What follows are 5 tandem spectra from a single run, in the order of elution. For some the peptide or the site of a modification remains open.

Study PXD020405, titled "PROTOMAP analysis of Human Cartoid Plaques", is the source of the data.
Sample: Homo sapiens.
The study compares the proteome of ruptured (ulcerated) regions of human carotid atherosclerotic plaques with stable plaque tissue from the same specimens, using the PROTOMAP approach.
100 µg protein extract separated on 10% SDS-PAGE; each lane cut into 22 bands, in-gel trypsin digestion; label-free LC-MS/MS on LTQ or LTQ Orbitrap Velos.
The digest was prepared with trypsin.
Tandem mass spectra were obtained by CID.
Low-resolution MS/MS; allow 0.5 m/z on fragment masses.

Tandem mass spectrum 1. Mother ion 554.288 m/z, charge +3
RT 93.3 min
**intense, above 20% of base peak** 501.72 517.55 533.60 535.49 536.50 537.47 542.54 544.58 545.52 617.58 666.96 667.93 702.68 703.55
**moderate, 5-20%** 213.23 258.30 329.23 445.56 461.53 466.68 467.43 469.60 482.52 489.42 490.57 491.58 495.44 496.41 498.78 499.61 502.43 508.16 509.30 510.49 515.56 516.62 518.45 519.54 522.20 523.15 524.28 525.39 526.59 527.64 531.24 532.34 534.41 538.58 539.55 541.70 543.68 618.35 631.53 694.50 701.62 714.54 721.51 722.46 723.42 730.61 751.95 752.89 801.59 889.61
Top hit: unassigned

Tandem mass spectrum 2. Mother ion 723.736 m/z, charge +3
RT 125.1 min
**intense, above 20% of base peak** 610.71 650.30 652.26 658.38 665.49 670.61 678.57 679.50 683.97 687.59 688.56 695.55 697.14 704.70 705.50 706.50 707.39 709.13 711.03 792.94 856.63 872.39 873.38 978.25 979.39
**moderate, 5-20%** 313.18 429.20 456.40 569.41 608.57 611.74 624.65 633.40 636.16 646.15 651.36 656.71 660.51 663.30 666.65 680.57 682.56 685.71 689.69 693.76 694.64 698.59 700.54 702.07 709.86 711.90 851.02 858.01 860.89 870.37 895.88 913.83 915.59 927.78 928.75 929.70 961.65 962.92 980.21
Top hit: no reliable match

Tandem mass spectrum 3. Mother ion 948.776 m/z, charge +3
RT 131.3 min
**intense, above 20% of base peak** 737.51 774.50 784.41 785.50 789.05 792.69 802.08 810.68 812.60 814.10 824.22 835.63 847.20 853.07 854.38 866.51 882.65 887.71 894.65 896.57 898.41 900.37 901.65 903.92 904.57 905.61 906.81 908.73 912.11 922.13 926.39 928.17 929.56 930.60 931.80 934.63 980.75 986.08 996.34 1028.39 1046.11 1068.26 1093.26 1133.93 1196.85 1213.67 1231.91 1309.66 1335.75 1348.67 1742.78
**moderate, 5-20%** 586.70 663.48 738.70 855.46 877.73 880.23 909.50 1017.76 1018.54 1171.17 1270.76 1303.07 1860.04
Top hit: unknown

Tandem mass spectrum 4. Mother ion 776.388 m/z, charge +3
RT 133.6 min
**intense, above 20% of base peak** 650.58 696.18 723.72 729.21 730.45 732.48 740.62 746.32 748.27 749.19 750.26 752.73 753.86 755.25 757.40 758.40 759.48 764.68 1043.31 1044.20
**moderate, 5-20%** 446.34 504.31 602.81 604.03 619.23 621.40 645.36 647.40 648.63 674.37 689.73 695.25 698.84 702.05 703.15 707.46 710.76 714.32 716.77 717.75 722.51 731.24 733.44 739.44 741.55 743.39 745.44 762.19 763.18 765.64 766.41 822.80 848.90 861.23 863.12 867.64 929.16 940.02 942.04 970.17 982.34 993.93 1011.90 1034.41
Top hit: no confident match

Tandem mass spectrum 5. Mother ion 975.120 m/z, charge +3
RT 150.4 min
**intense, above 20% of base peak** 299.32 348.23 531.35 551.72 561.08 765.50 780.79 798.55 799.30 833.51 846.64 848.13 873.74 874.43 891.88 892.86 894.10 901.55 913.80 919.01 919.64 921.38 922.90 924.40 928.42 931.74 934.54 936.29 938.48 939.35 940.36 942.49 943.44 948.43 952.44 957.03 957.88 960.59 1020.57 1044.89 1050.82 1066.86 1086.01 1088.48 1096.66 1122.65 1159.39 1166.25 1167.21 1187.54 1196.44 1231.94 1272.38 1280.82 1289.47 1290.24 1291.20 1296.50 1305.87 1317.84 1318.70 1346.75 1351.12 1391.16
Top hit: TVLSPVEPSC[+57.0215]EGM[+15.9949]QC[+57.0215]AAGQRC[+57.0215]QVVGGK isolated at M+2 (prob. 0.50)
What each peak is: 299.32 = b6(2+) | 833.51 = y15(2+) | 846.64 = b15(2+) | 1088.48 = y10 | 1231.94 = b22(2+)